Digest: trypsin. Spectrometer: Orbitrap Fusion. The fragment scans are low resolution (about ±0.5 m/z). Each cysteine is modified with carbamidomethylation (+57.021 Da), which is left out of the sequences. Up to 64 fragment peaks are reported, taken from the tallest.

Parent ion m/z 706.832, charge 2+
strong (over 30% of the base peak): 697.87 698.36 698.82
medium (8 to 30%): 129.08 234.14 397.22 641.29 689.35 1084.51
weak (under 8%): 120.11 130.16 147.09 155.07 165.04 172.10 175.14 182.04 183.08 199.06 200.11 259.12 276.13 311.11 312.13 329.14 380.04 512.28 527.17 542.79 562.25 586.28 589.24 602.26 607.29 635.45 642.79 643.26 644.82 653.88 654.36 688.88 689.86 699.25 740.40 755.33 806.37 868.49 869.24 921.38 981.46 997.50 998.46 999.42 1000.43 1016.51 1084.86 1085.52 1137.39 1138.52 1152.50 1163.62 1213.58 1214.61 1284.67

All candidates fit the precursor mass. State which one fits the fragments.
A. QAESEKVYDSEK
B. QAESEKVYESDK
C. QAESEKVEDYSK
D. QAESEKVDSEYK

Answer: C
For the b and y ions, the match counts are 15 for A, 13 for B, 17 for C and 13 for D.

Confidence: high, 99%
Annotation:
- y1-18, 129.08
- y1, 147.09
- a2, 172.10
- b2-18, 182.04
- b2, 200.11
- y2, 234.14
- b3-18, 311.11
- b3-17, 312.13
- b3, 329.14
- y3, 397.22
- y4, 512.28
- b5-18, 527.17
- y9^2, 542.79
- y10^2, 607.29
- y5, 641.29
- y11^2, 642.79
- p-18^2, 697.87
- y6, 740.40
- b7-17, 755.33
- y7, 868.49
- y8, 997.50
- b9-17, 999.42
- b9-17+i, 1000.43
- b9, 1016.51
- y9, 1084.51
- y10, 1213.58
- y10+i, 1214.61
- y11, 1284.67